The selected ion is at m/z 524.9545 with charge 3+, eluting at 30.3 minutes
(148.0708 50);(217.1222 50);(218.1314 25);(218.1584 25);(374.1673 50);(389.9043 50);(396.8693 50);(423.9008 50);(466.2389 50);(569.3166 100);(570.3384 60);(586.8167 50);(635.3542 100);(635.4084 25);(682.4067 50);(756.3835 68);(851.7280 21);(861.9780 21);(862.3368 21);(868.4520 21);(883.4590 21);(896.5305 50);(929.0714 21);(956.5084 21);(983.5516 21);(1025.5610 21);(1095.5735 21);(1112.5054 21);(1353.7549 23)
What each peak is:
y11 3+: 423.9008
y5: 569.3166
y10 2+: 586.8167
y11 2+: 635.3542
y6: 682.4067
y8: 896.5305
y9: 1025.5610
Assignment: FGVPFELTIVSAHR
Est. probability: 0.90
PTMs: none | Calculated monoisotopic mass: 1571.8460 Da | Cleavages seen: 6 of 13 | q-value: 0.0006 | Order not fixed by the main ion series: F1-V3, L7-T8, V10-R14

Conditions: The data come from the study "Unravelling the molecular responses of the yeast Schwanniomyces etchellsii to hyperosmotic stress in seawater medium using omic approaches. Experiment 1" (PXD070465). Sample details: organism: Schwanniomyces etchellsii; strain: CECT 11406; material: yeast cells. Digest: trypsin. MS instrument: TripleTOF 6600+.